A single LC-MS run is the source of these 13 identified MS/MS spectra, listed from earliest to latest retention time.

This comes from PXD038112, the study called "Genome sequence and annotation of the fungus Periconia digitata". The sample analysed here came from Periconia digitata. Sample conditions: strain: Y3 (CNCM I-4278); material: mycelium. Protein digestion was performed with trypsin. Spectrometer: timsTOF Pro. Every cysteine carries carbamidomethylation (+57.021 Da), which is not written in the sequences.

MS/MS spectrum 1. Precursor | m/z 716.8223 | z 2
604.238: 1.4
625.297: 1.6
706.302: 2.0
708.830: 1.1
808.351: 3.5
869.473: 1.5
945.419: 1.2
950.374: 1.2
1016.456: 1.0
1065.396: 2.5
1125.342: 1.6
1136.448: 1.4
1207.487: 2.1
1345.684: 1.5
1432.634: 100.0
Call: SEISAHGESSWSR
ID confidence: 0.90
Could also be: none
Marked peaks:
808.351  y7
945.419  y8
1016.456  y9
625.297  b6

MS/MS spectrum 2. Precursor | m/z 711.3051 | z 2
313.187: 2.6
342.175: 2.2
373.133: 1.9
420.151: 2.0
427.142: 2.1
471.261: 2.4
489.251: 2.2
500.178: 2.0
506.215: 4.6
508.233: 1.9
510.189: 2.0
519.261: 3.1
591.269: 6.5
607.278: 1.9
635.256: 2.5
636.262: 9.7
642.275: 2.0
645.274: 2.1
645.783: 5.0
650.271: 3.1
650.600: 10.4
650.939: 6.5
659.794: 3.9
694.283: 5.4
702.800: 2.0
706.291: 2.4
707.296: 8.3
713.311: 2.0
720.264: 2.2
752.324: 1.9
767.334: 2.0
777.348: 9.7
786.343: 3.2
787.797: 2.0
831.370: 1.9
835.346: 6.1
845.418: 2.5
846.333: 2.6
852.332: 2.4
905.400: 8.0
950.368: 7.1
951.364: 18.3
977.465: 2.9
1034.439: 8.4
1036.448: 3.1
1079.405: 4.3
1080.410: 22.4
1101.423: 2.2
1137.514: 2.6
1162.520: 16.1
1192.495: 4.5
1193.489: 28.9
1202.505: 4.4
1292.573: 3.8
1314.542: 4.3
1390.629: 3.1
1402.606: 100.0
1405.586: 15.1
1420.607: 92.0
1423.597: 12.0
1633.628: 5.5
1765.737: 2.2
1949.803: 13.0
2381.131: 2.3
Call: MQQEQWETEGR
ID confidence: 0.90
Could also be: none
Marked peaks:
591.269  y5
777.348  y6
905.400  y7
1034.439  y8
1162.520  y9
645.783  y10 2+
645.274  b5
500.178  b4-NH3
702.800  p-NH3 2+

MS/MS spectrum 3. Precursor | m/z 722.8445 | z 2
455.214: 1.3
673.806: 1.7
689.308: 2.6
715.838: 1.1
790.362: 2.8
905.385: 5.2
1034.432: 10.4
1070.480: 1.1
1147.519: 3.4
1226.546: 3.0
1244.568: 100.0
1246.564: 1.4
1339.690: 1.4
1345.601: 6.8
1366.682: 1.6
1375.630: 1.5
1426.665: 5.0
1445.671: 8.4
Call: VTPLEDTQAEDAR
ID confidence: 0.99
Could also be: none
Marked peaks:
689.308  y6
790.362  y7
905.385  y8
1034.432  y9
1147.519  y10
1244.568  y11
1345.601  y12
1226.546  y11-H2O

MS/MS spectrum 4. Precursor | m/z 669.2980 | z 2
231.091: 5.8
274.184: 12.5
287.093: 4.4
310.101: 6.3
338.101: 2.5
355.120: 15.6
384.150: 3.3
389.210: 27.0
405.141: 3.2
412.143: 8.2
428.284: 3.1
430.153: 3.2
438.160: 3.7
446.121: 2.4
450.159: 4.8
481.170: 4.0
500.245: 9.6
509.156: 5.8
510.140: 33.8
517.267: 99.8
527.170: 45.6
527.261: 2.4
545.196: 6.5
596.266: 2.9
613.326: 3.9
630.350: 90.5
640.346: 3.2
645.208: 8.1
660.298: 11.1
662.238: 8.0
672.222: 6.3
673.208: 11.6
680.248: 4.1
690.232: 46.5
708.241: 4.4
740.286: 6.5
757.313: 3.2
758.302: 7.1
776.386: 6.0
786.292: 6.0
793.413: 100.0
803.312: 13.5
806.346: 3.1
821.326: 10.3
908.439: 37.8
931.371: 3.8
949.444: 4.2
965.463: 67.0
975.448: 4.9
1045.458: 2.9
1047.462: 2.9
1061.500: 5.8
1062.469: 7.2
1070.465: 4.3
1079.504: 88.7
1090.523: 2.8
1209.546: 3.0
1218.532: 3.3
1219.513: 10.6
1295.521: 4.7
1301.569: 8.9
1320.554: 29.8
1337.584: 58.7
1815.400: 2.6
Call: EENGDYIQDVR
ID confidence: 0.99
Could also be: none
Marked peaks:
274.184  y2
389.210  y3
517.267  y4
630.350  y5
793.413  y6
908.439  y7
965.463  y8
1079.504  y9
430.153  b4
708.241  b6
821.326  b7
500.245  y4-NH3
613.326  y5-NH3
776.386  y6-NH3
1061.500  y9-H2O
1062.469  y9-NH3
596.266  y10-NH3 2+
355.120  b3-H2O
412.143  b4-H2O
527.170  b5-H2O
690.232  b6-H2O
803.312  b7-H2O
931.371  b8-H2O
680.248  a6
660.298  p-H2O 2+
1337.584  p
450.159  internal-NGDY

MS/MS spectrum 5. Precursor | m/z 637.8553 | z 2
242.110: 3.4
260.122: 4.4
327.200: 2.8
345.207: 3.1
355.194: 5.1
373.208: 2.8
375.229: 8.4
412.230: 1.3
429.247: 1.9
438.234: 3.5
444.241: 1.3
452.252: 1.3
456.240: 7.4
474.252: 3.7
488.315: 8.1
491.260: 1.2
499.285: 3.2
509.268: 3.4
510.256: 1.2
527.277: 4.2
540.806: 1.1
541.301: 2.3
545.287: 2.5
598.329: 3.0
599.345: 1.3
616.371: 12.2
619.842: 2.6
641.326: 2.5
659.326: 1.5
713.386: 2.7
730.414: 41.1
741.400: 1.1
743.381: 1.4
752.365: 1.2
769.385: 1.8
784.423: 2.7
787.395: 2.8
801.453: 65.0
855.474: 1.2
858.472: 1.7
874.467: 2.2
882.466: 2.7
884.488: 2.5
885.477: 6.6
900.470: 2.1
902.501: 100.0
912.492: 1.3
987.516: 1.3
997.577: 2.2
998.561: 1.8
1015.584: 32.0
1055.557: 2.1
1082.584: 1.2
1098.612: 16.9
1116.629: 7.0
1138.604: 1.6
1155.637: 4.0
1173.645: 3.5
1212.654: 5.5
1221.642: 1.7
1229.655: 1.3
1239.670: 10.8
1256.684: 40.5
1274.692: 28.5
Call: TGTLTANQLSIR
ID confidence: 0.99
Could also be: none
Marked peaks:
375.229  y3
488.315  y4
616.371  y5
730.414  y6
801.453  y7
902.501  y8
1015.584  y9
1116.629  y10
1173.645  y11
260.122  b3
373.208  b4
474.252  b5
545.287  b6
659.326  b7
787.395  b8
900.470  b9
987.516  b10
599.345  y5-NH3
713.386  y6-NH3
784.423  y7-NH3
884.488  y8-H2O
885.477  y8-NH3
997.577  y9-H2O
998.561  y9-NH3
499.285  y9-H2O 2+
1098.612  y10-H2O
1155.637  y11-H2O
242.110  b3-H2O
355.194  b4-H2O
456.240  b5-H2O
527.277  b6-H2O
641.326  b7-H2O
769.385  b8-H2O
882.466  b9-H2O
1082.584  b11-H2O
1274.692  p

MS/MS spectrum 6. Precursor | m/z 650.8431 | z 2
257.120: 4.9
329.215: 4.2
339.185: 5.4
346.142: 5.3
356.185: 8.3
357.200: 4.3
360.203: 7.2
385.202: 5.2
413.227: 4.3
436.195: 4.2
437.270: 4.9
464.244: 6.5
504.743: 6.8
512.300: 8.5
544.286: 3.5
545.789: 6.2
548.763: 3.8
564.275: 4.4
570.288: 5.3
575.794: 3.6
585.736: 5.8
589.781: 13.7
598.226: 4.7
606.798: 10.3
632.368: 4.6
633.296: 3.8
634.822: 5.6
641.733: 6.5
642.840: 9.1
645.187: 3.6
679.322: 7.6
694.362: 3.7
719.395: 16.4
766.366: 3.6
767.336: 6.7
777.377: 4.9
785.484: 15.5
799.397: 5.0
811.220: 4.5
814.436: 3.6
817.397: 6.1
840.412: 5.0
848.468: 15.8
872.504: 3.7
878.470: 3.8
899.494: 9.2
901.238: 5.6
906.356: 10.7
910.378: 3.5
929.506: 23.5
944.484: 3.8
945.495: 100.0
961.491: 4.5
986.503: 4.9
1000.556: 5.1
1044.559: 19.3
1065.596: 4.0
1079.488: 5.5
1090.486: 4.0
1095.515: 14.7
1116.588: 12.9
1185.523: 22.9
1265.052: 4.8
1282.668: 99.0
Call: QQVPESPQIFK
ID confidence: 0.99
Could also be: none
Marked peaks:
632.368  y5
719.395  y6
360.203  y6 2+
945.495  y8
1044.559  y9
257.120  b2
356.185  b3
766.366  b7
464.244  y8-H2O 2+
564.275  b5-H2O

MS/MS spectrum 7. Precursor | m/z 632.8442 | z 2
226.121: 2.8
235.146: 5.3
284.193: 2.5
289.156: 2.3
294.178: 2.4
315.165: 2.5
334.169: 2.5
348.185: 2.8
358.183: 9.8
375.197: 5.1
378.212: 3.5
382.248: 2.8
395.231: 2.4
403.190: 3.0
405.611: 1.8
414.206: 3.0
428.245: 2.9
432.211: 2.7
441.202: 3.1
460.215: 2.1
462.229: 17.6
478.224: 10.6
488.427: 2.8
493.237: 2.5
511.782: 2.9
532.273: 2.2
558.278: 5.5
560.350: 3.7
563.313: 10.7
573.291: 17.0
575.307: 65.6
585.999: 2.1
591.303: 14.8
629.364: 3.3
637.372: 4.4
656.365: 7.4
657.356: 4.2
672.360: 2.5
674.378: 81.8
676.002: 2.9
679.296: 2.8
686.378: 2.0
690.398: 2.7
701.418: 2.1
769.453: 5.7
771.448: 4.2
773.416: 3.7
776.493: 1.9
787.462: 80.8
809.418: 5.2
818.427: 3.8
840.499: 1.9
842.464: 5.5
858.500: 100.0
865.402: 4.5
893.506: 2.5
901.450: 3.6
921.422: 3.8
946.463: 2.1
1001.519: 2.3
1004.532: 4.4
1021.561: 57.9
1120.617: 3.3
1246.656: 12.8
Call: GSVYAIVLSNGGK
ID confidence: 0.99
Could also be: none
Marked peaks:
375.197  y4
462.229  y5
575.307  y6
674.378  y7
787.462  y8
858.500  y9
1021.561  y10
1120.617  y11
478.224  b5
591.303  b6
1004.532  b10
558.278  y6-NH3
656.365  y7-H2O
657.356  y7-NH3
769.453  y8-H2O
840.499  y9-H2O
226.121  b3-H2O
460.215  b5-H2O
573.291  b6-H2O
672.360  b7-H2O
563.313  a6
284.193  internal-AIV
315.165  internal-LSN

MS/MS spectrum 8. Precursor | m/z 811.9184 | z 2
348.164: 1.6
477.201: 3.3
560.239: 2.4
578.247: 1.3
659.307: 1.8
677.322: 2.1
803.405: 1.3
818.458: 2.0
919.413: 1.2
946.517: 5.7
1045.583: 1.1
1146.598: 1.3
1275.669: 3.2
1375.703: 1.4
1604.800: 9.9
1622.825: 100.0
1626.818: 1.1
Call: (pyro)-QHVETVQNLETTLK
ID confidence: 0.90
Could also be: none
Marked peaks:
818.458  y7
946.517  y8
1045.583  y9
1275.669  y11
348.164  b3
477.201  b4
578.247  b5
677.322  b6
919.413  b8
560.239  b5-H2O
659.307  b6-H2O
803.405  p-NH3 2+
1622.825  p

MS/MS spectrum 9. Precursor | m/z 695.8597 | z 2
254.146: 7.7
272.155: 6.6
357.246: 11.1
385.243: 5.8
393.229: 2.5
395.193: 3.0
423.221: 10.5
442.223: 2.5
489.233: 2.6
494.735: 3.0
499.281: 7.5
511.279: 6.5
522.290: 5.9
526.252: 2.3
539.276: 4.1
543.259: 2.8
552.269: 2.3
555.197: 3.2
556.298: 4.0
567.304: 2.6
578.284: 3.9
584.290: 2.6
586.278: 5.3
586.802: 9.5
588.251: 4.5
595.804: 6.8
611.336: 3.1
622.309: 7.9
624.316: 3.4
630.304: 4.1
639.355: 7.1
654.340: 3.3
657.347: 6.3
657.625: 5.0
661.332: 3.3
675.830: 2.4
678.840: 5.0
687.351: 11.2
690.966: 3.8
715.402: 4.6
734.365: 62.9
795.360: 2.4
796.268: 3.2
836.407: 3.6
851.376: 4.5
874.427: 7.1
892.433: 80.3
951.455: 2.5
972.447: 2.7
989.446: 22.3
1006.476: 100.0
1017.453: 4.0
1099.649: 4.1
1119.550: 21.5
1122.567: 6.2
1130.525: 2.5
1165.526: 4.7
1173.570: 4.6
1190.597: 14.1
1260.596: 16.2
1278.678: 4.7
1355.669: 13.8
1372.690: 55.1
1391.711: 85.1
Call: LSAINGTPDVFEK
ID confidence: 0.99
Could also be: none
Marked peaks:
423.221  y3
522.290  y4
734.365  y6
892.433  y8
1006.476  y9
1119.550  y10
1190.597  y11
595.804  y11 2+
272.155  b3
385.243  b4
499.281  b5
556.298  b6
657.347  b7
874.427  y8-H2O
989.446  y9-NH3
494.735  y9-H2O 2+
1173.570  y11-NH3
586.802  y11-H2O 2+
1260.596  y12-NH3
630.304  y12-H2O 2+
254.146  b3-H2O
539.276  b6-NH3
639.355  b7-H2O
951.455  b10-NH3
357.246  a4
687.351  p-NH3 2+

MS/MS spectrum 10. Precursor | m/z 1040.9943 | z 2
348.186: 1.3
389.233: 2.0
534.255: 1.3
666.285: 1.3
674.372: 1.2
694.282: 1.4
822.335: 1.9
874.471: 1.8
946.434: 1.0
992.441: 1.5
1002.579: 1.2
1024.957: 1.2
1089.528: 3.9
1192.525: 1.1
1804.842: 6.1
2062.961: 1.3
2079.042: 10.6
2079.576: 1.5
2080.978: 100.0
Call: YIADACQGLSEGAADGLIEK
ID confidence: 0.90
Could also be: none
Marked peaks:
389.233  y3
674.372  y6
1089.528  y11
1804.842  y18
348.186  b3
534.255  b5
694.282  b6
822.335  b7
992.441  b9
666.285  a6
2080.978  p

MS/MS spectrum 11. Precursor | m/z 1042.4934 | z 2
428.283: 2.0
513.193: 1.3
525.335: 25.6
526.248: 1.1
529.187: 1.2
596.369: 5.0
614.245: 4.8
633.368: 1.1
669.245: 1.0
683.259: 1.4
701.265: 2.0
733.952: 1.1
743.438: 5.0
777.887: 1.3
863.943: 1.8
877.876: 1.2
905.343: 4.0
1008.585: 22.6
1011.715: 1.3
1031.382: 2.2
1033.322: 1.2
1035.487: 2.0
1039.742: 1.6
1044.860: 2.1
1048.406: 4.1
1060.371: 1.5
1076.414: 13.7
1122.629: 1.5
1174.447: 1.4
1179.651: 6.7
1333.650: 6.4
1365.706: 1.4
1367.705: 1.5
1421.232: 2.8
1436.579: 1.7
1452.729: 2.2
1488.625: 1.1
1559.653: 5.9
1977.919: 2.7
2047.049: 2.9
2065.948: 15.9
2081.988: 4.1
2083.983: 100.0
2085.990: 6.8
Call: DENATTSGEGNPPAFAPPALK
ID confidence: 0.90
Could also be: none
Marked peaks:
428.283  y4
525.335  y5
596.369  y6
743.438  y7
1008.585  y10
1122.629  y11
1179.651  y12
1365.706  y14
1452.729  y15
905.343  b9
1076.414  b11
1488.625  b15
1559.653  b16
513.193  b5-H2O
614.245  b6-H2O
701.265  b7-H2O
1048.406  a11
2083.983  p

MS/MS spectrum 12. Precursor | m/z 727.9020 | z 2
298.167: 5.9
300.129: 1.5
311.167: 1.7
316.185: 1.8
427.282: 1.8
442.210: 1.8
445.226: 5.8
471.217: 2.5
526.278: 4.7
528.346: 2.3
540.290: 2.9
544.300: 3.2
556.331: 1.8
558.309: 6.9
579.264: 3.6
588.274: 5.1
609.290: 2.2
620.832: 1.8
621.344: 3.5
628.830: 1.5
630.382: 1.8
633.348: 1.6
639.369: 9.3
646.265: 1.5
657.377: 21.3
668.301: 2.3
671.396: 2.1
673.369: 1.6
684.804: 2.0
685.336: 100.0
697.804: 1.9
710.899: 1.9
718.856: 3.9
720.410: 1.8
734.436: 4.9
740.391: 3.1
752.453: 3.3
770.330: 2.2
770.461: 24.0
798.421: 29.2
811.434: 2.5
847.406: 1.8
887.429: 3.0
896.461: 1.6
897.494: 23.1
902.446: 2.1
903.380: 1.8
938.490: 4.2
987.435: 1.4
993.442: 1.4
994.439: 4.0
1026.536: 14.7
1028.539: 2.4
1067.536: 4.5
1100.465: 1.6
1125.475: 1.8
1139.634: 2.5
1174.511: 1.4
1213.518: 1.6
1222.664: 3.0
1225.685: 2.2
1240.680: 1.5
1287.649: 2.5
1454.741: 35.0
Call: ITTLEVLPPAMGGR
ID confidence: 0.90
Could also be: none
Marked peaks:
685.336  y7
798.421  y8
897.494  y9
1026.536  y10
1139.634  y11
1240.680  y12
620.832  y12 2+
316.185  b3
558.309  b5
657.377  b6
770.461  b7
1222.664  y12-H2O
639.369  b6-H2O
752.453  b7-H2O
445.226  internal-TTLE

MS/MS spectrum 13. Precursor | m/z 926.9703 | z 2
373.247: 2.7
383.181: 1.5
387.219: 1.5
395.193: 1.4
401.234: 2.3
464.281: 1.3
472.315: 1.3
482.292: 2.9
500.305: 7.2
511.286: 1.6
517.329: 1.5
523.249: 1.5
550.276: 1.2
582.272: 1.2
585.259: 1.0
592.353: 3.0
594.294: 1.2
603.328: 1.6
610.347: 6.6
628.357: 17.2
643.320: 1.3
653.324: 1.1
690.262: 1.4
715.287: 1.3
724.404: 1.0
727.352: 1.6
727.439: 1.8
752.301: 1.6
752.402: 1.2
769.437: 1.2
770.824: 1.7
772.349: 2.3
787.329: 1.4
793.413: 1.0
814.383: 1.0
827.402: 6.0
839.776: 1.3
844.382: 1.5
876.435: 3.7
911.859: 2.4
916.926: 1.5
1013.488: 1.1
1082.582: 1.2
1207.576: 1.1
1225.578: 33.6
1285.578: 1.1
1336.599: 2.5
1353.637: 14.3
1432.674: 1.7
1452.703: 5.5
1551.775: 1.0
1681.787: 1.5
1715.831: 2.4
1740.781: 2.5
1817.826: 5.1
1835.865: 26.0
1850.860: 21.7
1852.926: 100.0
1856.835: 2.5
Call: LSTVVQPDQLETFYGR
ID confidence: 0.90
Could also be: none
Marked peaks:
643.320  y5
772.349  y6
1013.488  y8
1225.578  y10
1353.637  y11
1452.703  y12
1551.775  y13
401.234  b4
500.305  b5
628.357  b6
1207.576  y10-H2O
1336.599  y11-NH3
482.292  b5-H2O
610.347  b6-H2O
1852.926  p
387.219  internal-STVV